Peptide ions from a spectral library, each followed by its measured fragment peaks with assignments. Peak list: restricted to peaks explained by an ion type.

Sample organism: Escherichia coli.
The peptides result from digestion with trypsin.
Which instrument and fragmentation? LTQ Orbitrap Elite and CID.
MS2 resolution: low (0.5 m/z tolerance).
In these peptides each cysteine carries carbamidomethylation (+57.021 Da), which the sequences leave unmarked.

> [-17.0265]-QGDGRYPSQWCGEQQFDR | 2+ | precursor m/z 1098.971
497.03=35 [b5] 548.27=24 [y4-NH3] 565.29=17 [y4] 660.36=32 [b6] 693.18=60 [y5]
694.29=26 [y5 M+1] 757.46=17 [b7] 861.36=20 [y7-H2O] 879.38=31 [y7] 972.42=37 [b9]
1039.56=31 [y8] 1130.52=21 [a10] 1158.42=20 [b10] 1225.45=66 [y9] 1318.54=22 [b11]
1504.39=30 [b13] 1505.37=26 [b13 M+1] 1537.46=100 [y12] 1538.48=63 [y12 M+1] 1632.61=61 [b14]
1700.71=27 [y13]
Match confidence: 99%

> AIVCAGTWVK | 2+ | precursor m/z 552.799
156.96=34 [a2] 185.05=100 [b2] 444.26=53 [b4] 460.79=68 [y8^2+] 515.28=29 [b5]
533.06=40 [y4] 590.10=43 [y5] 661.33=52 [y6] 821.34=91 [y7] 822.54=38 [y7 M+1]
920.27=46 [y8]
Match confidence: 99%

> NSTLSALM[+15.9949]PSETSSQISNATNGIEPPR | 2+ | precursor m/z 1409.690
498.24=23 [y4] 499.27=8 [y4 M+1] 668.28=9 [y6] 687.34=5 [b7] 782.38=12 [y7]
816.23=8 [b8-H2O] 834.40=11 [b8] 883.31=18 [y8] 884.48=7 [y8 M+1] 954.31=26 [y9]
955.47=10 [y9 M+1] 1068.51=14 [y10] 1069.51=5 [y10 M+1] 1155.86=58 [y11] 1268.48=13 [y12]
1269.59=7 [y12 M+1] 1379.56=5 [y13-NH3] 1396.57=6 [y13] 1483.64=8 [y14] 1570.62=20 [y15]
1571.63=7 [y15 M+1] 1663.61=18 [b16] 1671.61=14 [y16] 1672.66=5 [y16 M+1] 1984.61=100 [y19]
1985.73=62 [y19 M+1]
Match confidence: 99%